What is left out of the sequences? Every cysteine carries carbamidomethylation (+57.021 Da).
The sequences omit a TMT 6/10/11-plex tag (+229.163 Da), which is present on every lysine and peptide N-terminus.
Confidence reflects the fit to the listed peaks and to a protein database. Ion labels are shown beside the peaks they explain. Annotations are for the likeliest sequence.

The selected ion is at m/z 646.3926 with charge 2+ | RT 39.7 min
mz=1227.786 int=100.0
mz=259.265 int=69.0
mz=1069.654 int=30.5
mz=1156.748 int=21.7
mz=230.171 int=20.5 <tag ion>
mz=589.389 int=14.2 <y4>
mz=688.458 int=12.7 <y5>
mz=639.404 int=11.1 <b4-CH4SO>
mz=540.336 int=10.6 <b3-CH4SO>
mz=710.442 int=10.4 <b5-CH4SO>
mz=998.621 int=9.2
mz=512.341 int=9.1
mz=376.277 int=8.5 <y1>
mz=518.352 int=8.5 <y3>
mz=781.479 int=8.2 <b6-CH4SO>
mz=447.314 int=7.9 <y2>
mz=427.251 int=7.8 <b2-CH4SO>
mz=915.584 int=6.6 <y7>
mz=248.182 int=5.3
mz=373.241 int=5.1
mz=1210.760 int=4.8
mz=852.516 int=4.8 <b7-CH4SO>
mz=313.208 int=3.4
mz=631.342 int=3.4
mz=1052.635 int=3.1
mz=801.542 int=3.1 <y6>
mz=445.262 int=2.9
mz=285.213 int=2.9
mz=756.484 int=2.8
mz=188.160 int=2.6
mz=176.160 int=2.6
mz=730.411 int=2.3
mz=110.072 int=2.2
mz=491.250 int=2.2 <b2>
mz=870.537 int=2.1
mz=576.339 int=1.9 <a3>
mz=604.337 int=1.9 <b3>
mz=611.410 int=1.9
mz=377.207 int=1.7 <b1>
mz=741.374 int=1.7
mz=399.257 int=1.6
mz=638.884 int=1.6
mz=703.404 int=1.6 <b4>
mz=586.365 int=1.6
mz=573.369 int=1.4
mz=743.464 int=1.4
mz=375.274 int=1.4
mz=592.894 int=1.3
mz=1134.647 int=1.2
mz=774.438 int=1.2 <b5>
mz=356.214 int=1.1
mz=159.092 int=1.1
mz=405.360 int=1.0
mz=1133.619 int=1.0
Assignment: M(+15.99)NIVAAAK (very high, 99%)
Mass error: -2.2 ppm | Bonds covered: 7 of 7 | Source protein: Protein-glutamine gamma-glutamyltransferase (tgl, P40746) | Residues: 53-60 | Protein's organism: Bacillus subtilis | Measured neutral mass: 1290.771 Da | Stretches of unproven order: none

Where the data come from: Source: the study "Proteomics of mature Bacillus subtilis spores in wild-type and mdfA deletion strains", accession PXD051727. Origin (species): Bacillus subtilis PY79. Conditions of this sample: strain: PY79; material: mature spores; extract: high pH reversed-phase peptide fraction; fraction: 7. Proteolytic enzyme: trypsin. Recorded on Orbitrap Fusion.